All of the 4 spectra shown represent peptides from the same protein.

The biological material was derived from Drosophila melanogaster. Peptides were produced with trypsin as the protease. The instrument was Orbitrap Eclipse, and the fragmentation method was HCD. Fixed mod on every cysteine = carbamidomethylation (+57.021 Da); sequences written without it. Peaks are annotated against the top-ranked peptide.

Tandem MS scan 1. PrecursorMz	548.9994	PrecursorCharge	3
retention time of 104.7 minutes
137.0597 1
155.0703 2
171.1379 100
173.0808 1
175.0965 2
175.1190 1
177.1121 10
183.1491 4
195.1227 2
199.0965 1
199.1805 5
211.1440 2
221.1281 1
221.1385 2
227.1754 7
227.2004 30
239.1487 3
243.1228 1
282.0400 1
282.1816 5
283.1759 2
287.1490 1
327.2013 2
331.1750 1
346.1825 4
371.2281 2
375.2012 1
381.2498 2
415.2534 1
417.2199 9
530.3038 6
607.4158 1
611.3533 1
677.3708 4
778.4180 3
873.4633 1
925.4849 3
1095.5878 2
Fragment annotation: 175.1190 [y1+]; 346.1825 [y3+]; 417.2199 [y4+]; 530.3038 [y5+]; 677.3708 [y6+]; 778.4180 [y7+]; 925.4849 [y8+]; 1095.5878 [y10+]; 227.1754 [b2+]; 199.1805 [a2+]
First choice: LLIPIAVFTFLAGNR
ID confidence: 99%

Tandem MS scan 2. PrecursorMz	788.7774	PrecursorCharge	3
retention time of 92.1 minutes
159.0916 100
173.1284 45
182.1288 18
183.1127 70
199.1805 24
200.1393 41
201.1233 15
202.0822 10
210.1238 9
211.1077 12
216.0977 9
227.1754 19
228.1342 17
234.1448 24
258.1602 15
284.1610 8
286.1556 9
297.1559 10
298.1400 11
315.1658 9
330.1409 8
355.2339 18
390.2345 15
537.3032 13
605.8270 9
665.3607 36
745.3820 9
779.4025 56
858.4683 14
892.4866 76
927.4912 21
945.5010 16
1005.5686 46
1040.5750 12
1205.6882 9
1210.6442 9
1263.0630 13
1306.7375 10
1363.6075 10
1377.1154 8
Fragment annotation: 234.1448 [y2+]; 390.2345 [y4+]; 537.3032 [y5+]; 665.3607 [y7+]; 779.4025 [y8+]; 892.4866 [y9+]; 1005.5686 [y10+]; 1205.6882 [y12+]; 1306.7375 [y13+]; 227.1754 [b2+]; 355.2339 [b3+]; 745.3820 [b7+]; 858.4683 [b8+]; 945.5010 [b9+]; 927.4912 [b9-H2O+]; 1040.5750 [b10-H2O+]; 199.1805 [a2+]; 173.1284 [int(LS-CO)]; 183.1127 [int(LS-H2O)]; 200.1393 [int(IN-CO)]; 201.1233 [int(LS)]; 228.1342 [int(IN)]; 315.1658 [int(GGLS)]
First choice: LLQFEGGLSITSLIINGAFGVSK
ID confidence: 99%

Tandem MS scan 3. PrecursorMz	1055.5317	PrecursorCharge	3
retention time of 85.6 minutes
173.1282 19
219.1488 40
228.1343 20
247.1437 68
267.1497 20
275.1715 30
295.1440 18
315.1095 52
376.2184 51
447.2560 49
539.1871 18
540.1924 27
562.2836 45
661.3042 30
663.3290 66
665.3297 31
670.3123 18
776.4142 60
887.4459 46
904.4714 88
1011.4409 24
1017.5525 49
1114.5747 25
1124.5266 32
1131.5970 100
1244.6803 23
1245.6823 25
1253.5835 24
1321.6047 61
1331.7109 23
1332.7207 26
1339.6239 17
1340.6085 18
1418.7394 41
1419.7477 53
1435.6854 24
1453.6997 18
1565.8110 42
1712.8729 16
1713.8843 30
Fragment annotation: 275.1715 [y2+]; 376.2184 [y3+]; 447.2560 [y4+]; 562.2836 [y5+]; 663.3290 [y6+]; 776.4142 [y7+]; 904.4714 [y8+]; 1017.5525 [y9+]; 1131.5970 [y10+]; 1244.6803 [y11+]; 1331.7109 [y12+]; 1418.7394 [y13+]; 1565.8110 [y14+]; 1712.8729 [y15+]; 247.1437 [b2+]; 665.3297 [b6+]; 1011.4409 [b10+]; 1124.5266 [b11+]; 1339.6239 [b13+]; 887.4459 [y8-NH3+]; 1114.5747 [y10-NH3+]; 1321.6047 [b13-H2O+]; 1435.6854 [b14-NH3+]; 219.1488 [a2+]; 228.1343 [int(LN)]; 267.1497 [int(FF-CO)]; 295.1440 [int(FF)]; 1245.6823 [y11+ isotope]; 1332.7207 [y12+ isotope]; 1419.7477 [y13+ isotope]; 1713.8843 [y15+ isotope]
First choice: VFVDGFGSSDLQSIFFSSLNIQLTDATQK
ID confidence: 99%

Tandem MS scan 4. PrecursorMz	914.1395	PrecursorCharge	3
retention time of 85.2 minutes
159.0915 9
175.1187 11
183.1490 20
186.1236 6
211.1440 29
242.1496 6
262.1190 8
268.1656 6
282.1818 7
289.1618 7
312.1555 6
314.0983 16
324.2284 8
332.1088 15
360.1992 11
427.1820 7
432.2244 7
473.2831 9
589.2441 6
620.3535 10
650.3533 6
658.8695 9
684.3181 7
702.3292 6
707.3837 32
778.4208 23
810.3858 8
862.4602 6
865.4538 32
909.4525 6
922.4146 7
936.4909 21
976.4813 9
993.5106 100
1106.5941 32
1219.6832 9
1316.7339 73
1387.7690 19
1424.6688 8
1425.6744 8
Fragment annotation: 175.1187 [y1+]; 289.1618 [y2+]; 360.1992 [y3+]; 473.2831 [y4+]; 620.3535 [y5+]; 707.3837 [y6+]; 778.4208 [y7+]; 865.4538 [y8+]; 936.4909 [y9+]; 993.5106 [y10+]; 1106.5941 [y11+]; 1219.6832 [y12+]; 1316.7339 [y13+]; 658.8695 [y13++]; 1387.7690 [y14+]; 332.1088 [b3+]; 589.2441 [b6+]; 702.3292 [b7+]; 922.4146 [b9+]; 1424.6688 [b14+]; 976.4813 [y10-NH3+]; 650.3533 [y13-NH3++]; 314.0983 [b3-H2O+]; 427.1820 [b4-H2O+]; 684.3181 [b7-H2O+]; 183.1490 [int(PL-CO)]; 211.1440 [int(PL)]; 242.1496 [int(LGA)]; 262.1190 [int(FN)]; 268.1656 [int(VAP)]; 282.1818 [int(APL)]; 324.2284 [int(PLL)]; 432.2244 [int(AFNV)]; 1425.6744 [b14+ isotope]
First choice: DDTLSGLGYAFNVAPLLGASASFIANR
ID confidence: 99%

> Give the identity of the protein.
Dolichyl-diphosphooligosaccharide--protein glycosyltransferase subunit 2 (OstDelta, Q7K110).

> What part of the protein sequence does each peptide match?
VFVDGFGSSDLQSIFFSSLNIQLTDATQK (39-67), DDTLSGLGYAFNVAPLLGASASFIANR (160-186), LLQFEGGLSITSLIINGAFGVSK (201-223), LLIPIAVFTFLAGNR (604-618).

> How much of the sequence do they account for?
Of 634 residues, they cover 94 (15%).